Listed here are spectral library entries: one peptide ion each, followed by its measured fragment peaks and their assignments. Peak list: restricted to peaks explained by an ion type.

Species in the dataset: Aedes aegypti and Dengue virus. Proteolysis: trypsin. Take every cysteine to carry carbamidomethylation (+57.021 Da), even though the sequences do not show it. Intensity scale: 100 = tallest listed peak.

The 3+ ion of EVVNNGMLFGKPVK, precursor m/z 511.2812
120.08 50 F immonium
129.10 100 y1-H2O
130.09 29 y1-NH3
147.11 53 y1
201.12 54 a2
211.11 12 b2-H2O
229.12 8 b2
286.11 14 NNG internal
300.19 9 a3
303.11 8 NGM internal
343.23 48 y3
528.35 25 y5
537.29 11 y10-NH3++
675.42 43 y6
744.34 13 b7
788.50 30 y7
976.55 14 y9
Confidence: 99%

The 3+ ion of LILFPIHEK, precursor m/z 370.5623
84.08 3 K-NH3 immonium
86.10 100 L/I immonium
110.07 9 H immonium
120.08 37 F immonium
129.10 2 y1-H2O
130.09 1 y1-NH3
147.11 2 y1
199.18 33 a2
227.17 8 b2
233.16 23 LF-CO internal
239.11 1 HE-CO internal
249.10 2 HE-H2O internal
251.15 2 IH internal
258.14 2 y2-H2O
261.16 3 LF internal
267.11 8 HE internal
276.15 3 y2
312.18 9 y5++
348.20 6 PIH internal
380.19 1 IHE internal
385.71 2 y6++
395.20 2 y3-H2O
413.21 19 y3
477.24 4 PIHE internal
526.30 5 y4
605.34 2 y5-H2O
623.35 25 y5
770.42 5 y6
Confidence: 99%

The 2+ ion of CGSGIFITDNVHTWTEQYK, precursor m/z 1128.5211
218.06 19 b2
287.08 11 b3-H2O
305.09 25 b3
310.18 25 y2
315.16 15 GSGI internal
330.16 18 ITD internal
344.10 40 b4-H2O
362.11 58 b4
420.22 12 y3-H2O
421.21 17 y3-NH3
438.23 13 y3
447.20 99 a5
457.18 13 b5-H2O
475.19 40 b5
567.27 47 y4
594.27 41 a6
604.25 26 b6-H2O
622.26 31 b6
668.32 32 y5
735.34 12 b7
854.40 52 y6
891.43 12 y14++
955.45 59 y7
1074.49 14 y8-H2O
1092.51 67 y8
1119.51 7 precursor-H2O++
1120.01 22 precursor-NH3++
1191.57 15 y9
1301.60 16 b12
1305.63 23 y10
1402.63 7 b13
1420.64 27 y11
1503.67 18 y12-H2O
1521.69 100 y12
1617.75 7 y13-NH3
1634.78 43 y13
1781.85 51 y14
Confidence: 99%

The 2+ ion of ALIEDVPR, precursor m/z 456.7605
70.07 14 P immonium
72.08 12 V immonium
84.04 2 E-H2O immonium
86.10 100 L/I immonium
102.06 2 E immonium
157.13 51 a2
175.12 8 y1
185.13 26 b2
199.18 6 LI-CO internal
215.14 9 IE-CO internal
227.18 2 LI internal
243.13 6 IE internal
255.14 12 y2-NH3
272.17 11 y2
298.21 1 b3
358.16 3 IED internal
364.70 2 y6++
371.24 30 y3
486.27 26 y4
597.30 4 y5-H2O
615.31 45 y5
728.39 32 y6
Confidence: 99%